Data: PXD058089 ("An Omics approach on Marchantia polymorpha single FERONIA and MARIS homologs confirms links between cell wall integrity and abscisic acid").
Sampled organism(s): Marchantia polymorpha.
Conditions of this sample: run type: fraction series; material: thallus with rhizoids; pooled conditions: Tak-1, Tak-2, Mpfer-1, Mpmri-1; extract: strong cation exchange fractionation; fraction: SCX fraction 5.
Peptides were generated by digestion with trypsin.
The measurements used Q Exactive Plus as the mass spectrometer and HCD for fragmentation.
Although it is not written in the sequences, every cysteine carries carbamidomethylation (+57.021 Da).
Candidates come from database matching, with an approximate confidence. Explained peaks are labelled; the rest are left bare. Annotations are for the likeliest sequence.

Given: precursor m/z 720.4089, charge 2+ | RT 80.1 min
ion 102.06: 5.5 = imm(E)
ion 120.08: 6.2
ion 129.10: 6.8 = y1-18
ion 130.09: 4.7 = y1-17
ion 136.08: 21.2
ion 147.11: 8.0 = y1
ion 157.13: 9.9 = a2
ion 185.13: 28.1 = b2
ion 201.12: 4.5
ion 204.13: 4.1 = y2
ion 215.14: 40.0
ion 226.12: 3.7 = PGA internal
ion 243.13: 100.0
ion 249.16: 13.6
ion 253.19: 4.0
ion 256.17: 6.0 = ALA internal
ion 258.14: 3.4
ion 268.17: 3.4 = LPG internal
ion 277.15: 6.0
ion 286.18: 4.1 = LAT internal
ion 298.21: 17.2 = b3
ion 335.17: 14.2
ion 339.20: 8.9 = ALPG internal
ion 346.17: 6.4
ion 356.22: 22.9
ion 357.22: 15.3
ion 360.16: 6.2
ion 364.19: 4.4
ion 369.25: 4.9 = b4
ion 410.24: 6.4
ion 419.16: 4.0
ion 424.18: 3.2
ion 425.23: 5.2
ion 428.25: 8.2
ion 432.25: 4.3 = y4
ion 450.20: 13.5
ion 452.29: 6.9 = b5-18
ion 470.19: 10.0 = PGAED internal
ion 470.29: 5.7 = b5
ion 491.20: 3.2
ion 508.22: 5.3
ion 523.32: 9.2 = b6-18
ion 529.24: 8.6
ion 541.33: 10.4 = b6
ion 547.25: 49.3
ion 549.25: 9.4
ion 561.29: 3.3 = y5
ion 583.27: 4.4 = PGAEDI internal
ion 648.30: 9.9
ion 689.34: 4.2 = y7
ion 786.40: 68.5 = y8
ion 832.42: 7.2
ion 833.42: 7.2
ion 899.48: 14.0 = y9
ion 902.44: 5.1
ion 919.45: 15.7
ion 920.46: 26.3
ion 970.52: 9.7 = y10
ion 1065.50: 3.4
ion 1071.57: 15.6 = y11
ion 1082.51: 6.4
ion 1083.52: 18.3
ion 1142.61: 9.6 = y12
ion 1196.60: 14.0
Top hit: IALATALPGAEDIGK
Probability: 0.99
Alternative assignments: none close
Mods: none | Precursor error: +0.1 ppm | Matched intensity: 37% | Bonds covered: 11 of 14 | Residues the ladder does not order: I1-A2, G9-A10, D12-I13